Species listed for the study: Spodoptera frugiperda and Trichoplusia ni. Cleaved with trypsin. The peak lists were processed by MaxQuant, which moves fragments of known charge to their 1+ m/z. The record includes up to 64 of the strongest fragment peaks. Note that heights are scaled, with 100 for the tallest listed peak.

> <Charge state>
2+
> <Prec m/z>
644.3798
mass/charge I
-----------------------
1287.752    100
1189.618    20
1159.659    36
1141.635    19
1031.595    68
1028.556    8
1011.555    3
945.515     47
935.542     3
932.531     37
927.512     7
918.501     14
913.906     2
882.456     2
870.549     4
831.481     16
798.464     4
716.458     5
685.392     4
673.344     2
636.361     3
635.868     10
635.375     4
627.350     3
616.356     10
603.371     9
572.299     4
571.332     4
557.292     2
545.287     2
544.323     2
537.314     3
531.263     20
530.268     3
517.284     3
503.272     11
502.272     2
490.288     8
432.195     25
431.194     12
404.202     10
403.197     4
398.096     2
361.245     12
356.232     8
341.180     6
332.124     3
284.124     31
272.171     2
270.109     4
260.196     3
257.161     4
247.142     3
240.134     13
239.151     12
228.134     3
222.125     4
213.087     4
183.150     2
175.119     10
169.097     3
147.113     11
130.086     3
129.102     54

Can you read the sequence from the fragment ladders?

The precursor has m/z 644.3798 and charge 2+, which gives a neutral mass of 1286.745 Da.

y series, read from the C-terminus, beginning at water plus a proton (19.018):
y1 147.113: +128.095 = K
y2 260.196: +113.083 = L/I
y3 361.245: +101.049 = T
y4 490.288: +129.043 = E
y5 603.371: +113.083 = L/I
y6 716.458: +113.087 = L/I
y7 831.481: +115.023 = D
y8 932.531: +101.050 = T
y9 1031.595: +99.064 = V
y10 1159.659: +128.064 = Q
Delta (MH+ - last y): 128.09 = K

b series (read from the N-terminus; start 1.007, a proton):
b2 257.161: +256.154 = a gap (could be K + Q, in either order)
b3 356.232: +99.071 = V
b5 572.299: +216.067 = a gap (could be D + T, or E + S, in either order)
b6 685.392: +113.093 = L/I
b7 798.464: +113.072 = L/I
b8 927.512: +129.048 = E
b9 1028.556: +101.044 = T
b10 1141.635: +113.079 = L/I
From the last b ion to the whole peptide (MH+ - H2O): 128.11 = K

Answer: the peptide is KQVTDIIETLK, with calculated mass 1286.745 Da. Telling L from I takes more than these masses.

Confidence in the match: high
Interpreted peaks: 147.113 -> y1+, 260.196 -> y2+, 361.245 -> y3+, 490.288 -> y4+, 603.371 -> y5+, 716.458 -> y6+, 831.481 -> y7+, 932.531 -> y8+, 1031.595 -> y9+, 1159.659 -> y10+, 257.161 -> b2+, 356.232 -> b3+, 572.299 -> b5+, 685.392 -> b6+, 798.464 -> b7+, 927.512 -> b8+, 1028.556 -> b9+, 1141.635 -> b10+, 571.332 -> b10++, 129.102 -> y1-H2O+, 130.086 -> y1-NH3+, 239.151 -> b2-H2O+, 240.134 -> b2-NH3+, 1011.555 -> b9-NH3+, 635.375 -> parent-H2O++, 635.868 -> parent-NH3++, 1287.752 -> parent+, 228.134 -> internal QV